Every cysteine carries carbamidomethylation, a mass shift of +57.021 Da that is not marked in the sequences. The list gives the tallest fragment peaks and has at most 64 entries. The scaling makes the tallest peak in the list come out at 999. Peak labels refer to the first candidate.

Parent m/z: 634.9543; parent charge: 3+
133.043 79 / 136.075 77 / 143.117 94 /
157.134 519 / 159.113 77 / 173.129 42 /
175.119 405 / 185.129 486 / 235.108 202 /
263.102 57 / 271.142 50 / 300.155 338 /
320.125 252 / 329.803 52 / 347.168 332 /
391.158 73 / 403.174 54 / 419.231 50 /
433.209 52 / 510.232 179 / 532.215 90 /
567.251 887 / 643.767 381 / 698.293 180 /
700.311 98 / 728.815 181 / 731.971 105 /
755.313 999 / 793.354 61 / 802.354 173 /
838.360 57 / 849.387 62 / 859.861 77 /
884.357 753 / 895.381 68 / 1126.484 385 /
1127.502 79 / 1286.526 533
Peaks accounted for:
mz,ion
175.119,y1
347.168,y3
510.232,y4
567.251,y5
698.293,y6
755.313,y7
884.357,y8
1126.484,y9
1286.526,y10
643.767,y10++
700.311,y11++
728.815,y12++
802.354,y13++
859.861,y14++
895.381,y15++
185.129,b2
300.155,b3
793.354,y13-H2O++
157.134,a2
235.108,DF-CO internal
263.102,DF internal
320.125,DFG internal
391.158,ADFG internal
403.174,CK[GG] internal
433.209,DFGL internal
532.215,CK[GG]E internal
133.043,imm(C(cam))
136.075,imm(Y)
Ranked matches:
1. IADFGLCK[GG]EGMGYGDR [99%]
Molecular formula: C80H123N23O27S2
Mass error: +0.6 ppm
Matched intensity: 92%
Backbone bonds with an ion: 14 of 15
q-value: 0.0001
Stretches of unproven order: G14-D15

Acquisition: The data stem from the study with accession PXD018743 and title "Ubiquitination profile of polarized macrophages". organism=Mus musculus. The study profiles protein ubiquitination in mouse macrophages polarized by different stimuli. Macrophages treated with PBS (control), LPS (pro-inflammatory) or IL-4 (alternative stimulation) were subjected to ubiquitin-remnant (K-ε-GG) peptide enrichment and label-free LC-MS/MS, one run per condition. Sample details: material: macrophages; treatment: vehicle (PBS); extract: K-ε-GG ubiquitin remnant peptide enrichment. The proteins were cleaved with trypsin. MS/MS on Q Exactive, fragmentation by HCD.